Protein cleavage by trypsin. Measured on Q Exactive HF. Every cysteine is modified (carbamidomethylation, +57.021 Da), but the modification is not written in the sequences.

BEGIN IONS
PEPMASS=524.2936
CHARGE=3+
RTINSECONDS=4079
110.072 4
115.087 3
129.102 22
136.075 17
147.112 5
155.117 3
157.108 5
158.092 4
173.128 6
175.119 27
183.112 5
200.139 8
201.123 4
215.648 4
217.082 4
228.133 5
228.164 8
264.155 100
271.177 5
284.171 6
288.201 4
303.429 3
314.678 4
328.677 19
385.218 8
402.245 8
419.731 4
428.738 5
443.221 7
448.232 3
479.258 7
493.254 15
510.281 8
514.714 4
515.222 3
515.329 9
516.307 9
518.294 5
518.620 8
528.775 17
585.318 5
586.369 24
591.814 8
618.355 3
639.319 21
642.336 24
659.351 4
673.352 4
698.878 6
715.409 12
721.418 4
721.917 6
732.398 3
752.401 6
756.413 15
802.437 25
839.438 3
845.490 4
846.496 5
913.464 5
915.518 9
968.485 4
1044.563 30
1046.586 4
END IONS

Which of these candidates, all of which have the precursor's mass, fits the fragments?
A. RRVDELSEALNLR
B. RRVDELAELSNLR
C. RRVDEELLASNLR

RRVDELSEALNLR, labeled A. Per candidate, the matched b and y ions number 19 for A, 13 for B and 11 for C.

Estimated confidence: 0.99
Fragment assignments:
157.108 b2++
158.092 y1-NH3+
173.128 LS-CO internal
175.119 y1+
183.112 LS-H2O internal
200.139 LN-CO internal
201.123 LS internal
217.082 SE internal
228.133 LN internal
264.155 b4++
271.177 y2-NH3+
288.201 y2+
328.677 b5++
385.218 b6++
402.245 y3+
419.731 b7-H2O++
428.738 b7++
493.254 b8++
510.281 b4-NH3+
515.329 y4+
518.294 parent-H2O+++
518.620 parent-NH3+++
528.775 b9++
585.318 b10++
586.369 y5+
639.319 b5-NH3+
642.336 b11++
698.878 b12++
715.409 y6+
752.401 b6-NH3+
802.437 y7+
839.438 b7-NH3+
915.518 y8+
968.485 b8-NH3+
1044.563 y9+